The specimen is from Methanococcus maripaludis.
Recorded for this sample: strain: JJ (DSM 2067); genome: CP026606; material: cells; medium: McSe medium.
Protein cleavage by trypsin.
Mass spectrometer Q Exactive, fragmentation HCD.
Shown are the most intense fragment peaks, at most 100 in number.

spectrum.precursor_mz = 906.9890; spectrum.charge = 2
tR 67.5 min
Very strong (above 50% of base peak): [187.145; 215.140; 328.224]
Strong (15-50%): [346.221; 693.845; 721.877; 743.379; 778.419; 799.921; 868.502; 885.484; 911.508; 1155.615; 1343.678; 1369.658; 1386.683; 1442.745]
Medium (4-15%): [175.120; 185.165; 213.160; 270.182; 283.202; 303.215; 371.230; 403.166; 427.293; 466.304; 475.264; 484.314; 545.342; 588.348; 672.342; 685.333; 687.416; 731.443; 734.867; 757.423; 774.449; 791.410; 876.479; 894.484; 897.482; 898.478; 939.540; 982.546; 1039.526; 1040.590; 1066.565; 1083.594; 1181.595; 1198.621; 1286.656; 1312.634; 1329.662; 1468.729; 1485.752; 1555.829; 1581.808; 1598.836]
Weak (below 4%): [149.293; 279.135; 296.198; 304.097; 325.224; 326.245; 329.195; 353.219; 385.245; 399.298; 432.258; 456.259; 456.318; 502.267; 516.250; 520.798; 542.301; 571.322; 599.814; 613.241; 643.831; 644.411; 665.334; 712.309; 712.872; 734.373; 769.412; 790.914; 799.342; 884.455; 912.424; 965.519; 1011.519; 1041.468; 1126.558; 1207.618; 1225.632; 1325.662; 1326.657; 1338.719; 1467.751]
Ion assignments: {"175.120": "y1", "270.182": "int IVG", "303.215": "y2", "304.097": "int GMD", "353.219": "b3-18", "371.230": "b3", "403.166": "int VGMD", "432.258": "y3", "520.798": "y9^2", "545.342": "y4", "643.831": "y11^2", "644.411": "y5", "672.342": "y12^2", "712.872": "y13-18^2", "721.877": "y13^2", "731.443": "y6", "769.412": "y14-18^2", "778.419": "y14^2", "868.502": "y7", "898.478": "precursor-17^2", "939.540": "y8", "1040.590": "y9", "1155.615": "y10", "1286.656": "y11", "1325.662": "y12-18", "1326.657": "y12-17", "1343.678": "y12", "1442.745": "y13", "1555.829": "y14"}
Assignment: [Carbamidomethyl]-TVIVGMDTAHSVLEKR, 0.65